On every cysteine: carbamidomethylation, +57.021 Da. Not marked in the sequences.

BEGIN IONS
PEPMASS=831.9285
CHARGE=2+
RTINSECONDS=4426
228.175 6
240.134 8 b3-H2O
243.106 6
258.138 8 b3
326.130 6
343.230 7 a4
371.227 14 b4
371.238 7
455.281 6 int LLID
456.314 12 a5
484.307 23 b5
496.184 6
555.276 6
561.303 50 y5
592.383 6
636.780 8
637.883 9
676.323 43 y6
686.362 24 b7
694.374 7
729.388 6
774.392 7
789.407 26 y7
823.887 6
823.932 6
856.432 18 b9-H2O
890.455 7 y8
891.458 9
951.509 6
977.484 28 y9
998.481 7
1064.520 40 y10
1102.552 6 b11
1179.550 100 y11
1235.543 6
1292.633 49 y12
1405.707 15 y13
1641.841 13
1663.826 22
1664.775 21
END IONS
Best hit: GSLLIDSSTIDPMVSK (confident)
Modifications: none
Mass error: -7.3 ppm
Share of listed intensity explained: 74%
Backbone bonds with an ion: 9 of 15
Source protein: 3-hydroxyisobutyrate dehydrogenase, mitochondrial (HIBADH, Q2HJD7)
Location: 126-141
Neutral mass: 1661.842 Da
Residues the ladder does not order: G1-L3, P12-K16

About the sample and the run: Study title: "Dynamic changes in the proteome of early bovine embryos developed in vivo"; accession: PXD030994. Derived from Bos taurus. Sample details: strain: Holstein (donor dams); material: pooled embryos; setting: developed in vivo; time: blastocyst. For digestion, trypsin was used. Recorded on timsTOF Pro.